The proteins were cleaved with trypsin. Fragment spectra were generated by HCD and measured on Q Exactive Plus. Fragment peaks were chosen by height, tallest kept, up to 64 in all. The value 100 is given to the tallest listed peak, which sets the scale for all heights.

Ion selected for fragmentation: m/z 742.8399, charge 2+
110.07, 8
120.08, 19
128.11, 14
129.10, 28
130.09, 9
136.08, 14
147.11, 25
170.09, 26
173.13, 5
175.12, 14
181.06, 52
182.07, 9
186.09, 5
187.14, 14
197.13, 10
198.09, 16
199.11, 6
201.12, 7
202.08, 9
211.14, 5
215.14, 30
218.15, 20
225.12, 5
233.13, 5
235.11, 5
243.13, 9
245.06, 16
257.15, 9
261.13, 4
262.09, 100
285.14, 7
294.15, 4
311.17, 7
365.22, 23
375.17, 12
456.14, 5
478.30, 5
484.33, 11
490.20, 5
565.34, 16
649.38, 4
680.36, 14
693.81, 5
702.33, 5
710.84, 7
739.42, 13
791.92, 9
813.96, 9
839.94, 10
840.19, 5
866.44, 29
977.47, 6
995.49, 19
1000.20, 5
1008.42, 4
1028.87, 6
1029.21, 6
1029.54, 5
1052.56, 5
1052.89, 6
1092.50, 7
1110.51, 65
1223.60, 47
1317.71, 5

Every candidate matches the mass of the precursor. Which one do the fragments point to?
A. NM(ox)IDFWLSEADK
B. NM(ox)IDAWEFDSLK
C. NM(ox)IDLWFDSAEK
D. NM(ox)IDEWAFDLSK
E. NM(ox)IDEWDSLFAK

NM(ox)IDEWDSLFAK, choice E.

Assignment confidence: 99%
Ion assignments:
imm(F) 120.08
y1-18 129.10
y1-17 130.09
y1 147.11
b2-64 198.09
y2-17 201.12
y2 218.15
int(M(ox)I-28) 233.13
b2-17 245.06
int(M(ox)I) 261.13
b2 262.09
b3-64 311.17
y3 365.22
b3 375.17
y4 478.30
b4 490.20
y5 565.34
y6 680.36
precursor-64^2 710.84
y7 866.44
y8-18 977.47
y8 995.49
y9-18 1092.50
y9 1110.51
y10 1223.60